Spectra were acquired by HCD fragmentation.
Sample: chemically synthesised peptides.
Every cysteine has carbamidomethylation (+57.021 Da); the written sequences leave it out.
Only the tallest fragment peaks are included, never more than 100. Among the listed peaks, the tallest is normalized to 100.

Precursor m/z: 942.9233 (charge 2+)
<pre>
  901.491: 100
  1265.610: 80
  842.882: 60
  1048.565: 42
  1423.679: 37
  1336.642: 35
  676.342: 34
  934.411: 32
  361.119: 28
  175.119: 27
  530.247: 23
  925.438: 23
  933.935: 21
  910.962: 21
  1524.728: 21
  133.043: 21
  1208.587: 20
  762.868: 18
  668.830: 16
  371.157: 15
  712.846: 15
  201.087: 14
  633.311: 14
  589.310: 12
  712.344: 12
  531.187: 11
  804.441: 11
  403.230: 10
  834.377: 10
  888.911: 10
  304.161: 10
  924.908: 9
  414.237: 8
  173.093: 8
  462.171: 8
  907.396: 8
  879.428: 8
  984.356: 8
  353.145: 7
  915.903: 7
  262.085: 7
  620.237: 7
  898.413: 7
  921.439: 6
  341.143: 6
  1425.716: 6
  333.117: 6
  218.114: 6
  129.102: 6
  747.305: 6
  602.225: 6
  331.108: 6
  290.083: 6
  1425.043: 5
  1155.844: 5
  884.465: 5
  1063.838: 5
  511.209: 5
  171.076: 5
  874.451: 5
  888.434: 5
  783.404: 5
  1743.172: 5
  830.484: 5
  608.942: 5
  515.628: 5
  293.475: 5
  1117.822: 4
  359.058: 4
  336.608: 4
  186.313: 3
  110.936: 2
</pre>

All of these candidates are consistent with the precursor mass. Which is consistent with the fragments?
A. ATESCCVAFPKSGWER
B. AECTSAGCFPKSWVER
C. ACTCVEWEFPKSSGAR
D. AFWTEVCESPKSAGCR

Best fit: B

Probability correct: 99%
Matched peaks: 133.043: imm. C(cam); 173.093: a2; 175.119: y1; 201.087: b2; 262.085: int CT; 290.083: int EC; 304.161: y2; 361.119: b3; 403.230: y3; 462.171: b4; 531.187: b5-H2O; 589.310: y4; 602.225: b6-H2O; 620.237: b6; 633.311: y10^2+; 668.830: y11^2+; 676.342: y5; 712.344: y12^2+; 712.846: y12^2+ isotope; 762.868: y13^2+; 804.441: y6; 834.377: y14-NH3^2+; 842.882: y14^2+; 884.465: y7-NH3; 901.491: y7; 907.396: y15^2+; 934.411: precursor-NH3^2+; 984.356: b9; 1048.565: y8; 1208.587: y9; 1265.610: y10; 1336.642: y11; 1423.679: y12; 1524.728: y13